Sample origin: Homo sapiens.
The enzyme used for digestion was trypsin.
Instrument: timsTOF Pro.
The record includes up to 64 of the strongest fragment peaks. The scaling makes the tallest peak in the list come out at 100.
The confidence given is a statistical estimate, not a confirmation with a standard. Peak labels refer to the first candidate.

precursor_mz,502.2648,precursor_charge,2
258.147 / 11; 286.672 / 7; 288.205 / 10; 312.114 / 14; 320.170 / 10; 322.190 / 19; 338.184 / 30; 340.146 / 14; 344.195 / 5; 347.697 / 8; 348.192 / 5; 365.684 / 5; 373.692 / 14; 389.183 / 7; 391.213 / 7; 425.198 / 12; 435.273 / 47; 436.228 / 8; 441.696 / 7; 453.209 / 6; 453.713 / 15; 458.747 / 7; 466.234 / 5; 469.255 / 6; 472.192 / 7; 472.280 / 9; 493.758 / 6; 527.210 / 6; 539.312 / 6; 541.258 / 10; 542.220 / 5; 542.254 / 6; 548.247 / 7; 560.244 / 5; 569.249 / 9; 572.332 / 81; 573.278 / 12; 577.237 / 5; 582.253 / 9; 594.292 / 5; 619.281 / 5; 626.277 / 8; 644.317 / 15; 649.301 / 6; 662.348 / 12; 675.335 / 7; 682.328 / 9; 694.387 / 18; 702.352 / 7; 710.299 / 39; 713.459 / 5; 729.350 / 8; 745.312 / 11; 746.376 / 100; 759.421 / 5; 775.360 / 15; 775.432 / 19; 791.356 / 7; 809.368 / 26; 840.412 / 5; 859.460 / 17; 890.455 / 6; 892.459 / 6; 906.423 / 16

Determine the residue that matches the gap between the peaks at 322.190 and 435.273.
Taking the difference yields 113.083, in agreement with leucine or isoleucine (L/I), residue mass 113.084.

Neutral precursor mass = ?
The expression (m/z − 1.00728) × 2 evaluates to 1002.515 Da.

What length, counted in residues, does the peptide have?
8 amino acid residues.

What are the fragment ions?
322.19 y2 +FR | 435.27 y3 +L | 572.33 y4 +H | 286.67 y4²⁺ | 746.38 y5 +C[Propionamide] | 373.69 y5²⁺ | 859.46 y6 +I | 458.75 y7²⁺ +G | 258.15 b3 +SGI | 569.25 b5 +C[Propionamide]H | 682.33 b6 +L | 729.35 y5-NH3 | 541.26 a5 | 425.20 internal IC[Propionamide]H

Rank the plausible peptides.
SGIC[Propionamide]HLFR [firm, 99%]